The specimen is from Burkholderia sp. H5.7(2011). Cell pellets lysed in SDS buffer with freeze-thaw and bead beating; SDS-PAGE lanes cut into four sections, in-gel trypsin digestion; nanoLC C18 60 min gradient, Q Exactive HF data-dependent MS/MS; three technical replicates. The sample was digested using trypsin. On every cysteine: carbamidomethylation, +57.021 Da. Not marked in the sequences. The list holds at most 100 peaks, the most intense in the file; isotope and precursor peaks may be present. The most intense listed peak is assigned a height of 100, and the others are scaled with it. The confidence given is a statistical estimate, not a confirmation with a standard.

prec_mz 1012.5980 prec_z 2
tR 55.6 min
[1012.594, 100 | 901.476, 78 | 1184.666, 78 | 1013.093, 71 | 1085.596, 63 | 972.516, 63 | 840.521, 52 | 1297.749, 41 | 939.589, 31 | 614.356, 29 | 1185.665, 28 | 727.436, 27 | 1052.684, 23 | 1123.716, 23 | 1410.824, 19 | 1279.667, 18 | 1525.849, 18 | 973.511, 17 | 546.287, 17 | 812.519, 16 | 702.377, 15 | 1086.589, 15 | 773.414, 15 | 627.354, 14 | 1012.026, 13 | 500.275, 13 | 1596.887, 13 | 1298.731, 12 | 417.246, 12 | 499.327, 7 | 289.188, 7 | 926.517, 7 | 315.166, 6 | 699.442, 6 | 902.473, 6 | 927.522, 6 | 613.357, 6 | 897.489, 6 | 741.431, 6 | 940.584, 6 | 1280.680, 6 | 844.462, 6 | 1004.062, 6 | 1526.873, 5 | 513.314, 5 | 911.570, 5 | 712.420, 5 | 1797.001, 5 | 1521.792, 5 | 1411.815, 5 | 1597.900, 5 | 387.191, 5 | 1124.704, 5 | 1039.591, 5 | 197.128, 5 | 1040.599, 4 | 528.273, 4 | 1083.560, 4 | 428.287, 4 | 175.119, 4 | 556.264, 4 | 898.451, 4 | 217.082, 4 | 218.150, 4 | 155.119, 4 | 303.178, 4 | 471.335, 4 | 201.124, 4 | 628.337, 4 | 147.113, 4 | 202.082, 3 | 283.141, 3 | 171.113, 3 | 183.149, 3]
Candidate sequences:
- KVSLADLIVLAGAAGVEQAAK, almost certain, 99%
Molecular formula: C90H158N24O28
Theoretical neutral mass: 2023.1677 Da
Cleavages seen: 17 of 20
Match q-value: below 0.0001
Observed mass: 2023.181 Da
Residues whose order the peaks leave open: K1-V2, S3-L4, G15-V16
Fragment assignments:
m/z 147.11: y1
m/z 201.12: y2-NH3
m/z 218.15: y2
m/z 289.19: y3
m/z 387.19: int. SLAD
m/z 417.25: y4
m/z 428.29: b4
m/z 499.33: b5
m/z 528.27: y5-H2O
m/z 546.29: y5
m/z 614.36: b6
m/z 627.35: y6-H2O
m/z 628.34: y6-NH3
m/z 699.44: a7
m/z 702.38: y7
m/z 727.44: b7
m/z 773.41: y8
m/z 840.52: b8
m/z 844.46: y9
m/z 901.48: y10
m/z 902.47: y10 isotope
m/z 939.59: b9
m/z 940.58: b9 isotope
m/z 972.52: y11
m/z 1012.59: prec(2+)
m/z 1013.09: prec(2+) isotope
m/z 1052.68: b10
m/z 1085.60: y12
m/z 1123.72: b11
m/z 1184.67: y13
m/z 1185.67: y13 isotope
m/z 1297.75: y14
m/z 1410.82: y15
m/z 1525.85: y16
m/z 1596.89: y17
m/z 1597.90: y17 isotope
m/z 1797.00: y19